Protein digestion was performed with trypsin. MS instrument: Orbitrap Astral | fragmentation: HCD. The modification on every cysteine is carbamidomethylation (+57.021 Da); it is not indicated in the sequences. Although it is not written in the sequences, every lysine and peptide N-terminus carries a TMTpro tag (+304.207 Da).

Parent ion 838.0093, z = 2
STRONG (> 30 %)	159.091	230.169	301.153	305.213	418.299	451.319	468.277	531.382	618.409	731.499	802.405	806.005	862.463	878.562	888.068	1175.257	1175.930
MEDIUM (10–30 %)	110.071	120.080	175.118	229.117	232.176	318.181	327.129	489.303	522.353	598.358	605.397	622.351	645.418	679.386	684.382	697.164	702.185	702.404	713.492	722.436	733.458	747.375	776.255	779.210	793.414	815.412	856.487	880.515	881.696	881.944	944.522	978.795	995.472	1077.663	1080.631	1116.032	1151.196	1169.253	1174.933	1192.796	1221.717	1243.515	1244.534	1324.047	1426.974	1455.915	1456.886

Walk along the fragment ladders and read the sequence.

The precursor m/z of 838.0093 at charge 2+ translates to a neutral mass of 1674.004 Da.

The y series is read from the C-terminus and starts from water plus a proton (19.018):
y1 451.319: +432.301 = K(+304.21)
y2 598.358: +147.039 = M(+15.99)
y 944.522: +346.164 = residues left unassigned
From the last y ion up to MH+: 730.49 = residues left unassigned

The b-ion series, read from the N-terminus, with a start of 1.007 (one proton):
b1 418.299: +417.292 = L/I with the terminal +304.21
b2 531.382: +113.083 = L/I
b3 618.409: +87.027 = S
b4 731.499: +113.090 = L/I
b5 878.562: +147.063 = F
b7 1077.663: +199.101 = a gap that could be A + Q
Between the last b ion and the whole peptide (MH+ - H2O): 579.34 = a gap that could be K(+304.21) + M(+15.99)

Putting the steps together: LLSLF[199.101]M[+15.9949]K. This is not a full sequence. Read L as L or I.

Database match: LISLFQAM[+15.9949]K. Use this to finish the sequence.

QA accounts for the 199.101 gap (calc. 199.096).
Whole peptide: calculated 1674.004 Da, measured 1674.004.

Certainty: confident
Peak identities: immonium F (120.08), tag ion (305.21), b1 (418.30), y1 (451.32), b2 (531.38), y2 (598.36), y3-64 (605.40), b3 (618.41), b4-18 (713.49), b4 (731.50), precursor-64^2 (806.01), b5 (878.56), y5 (944.52), b7 (1077.66), y7-64 (1080.63)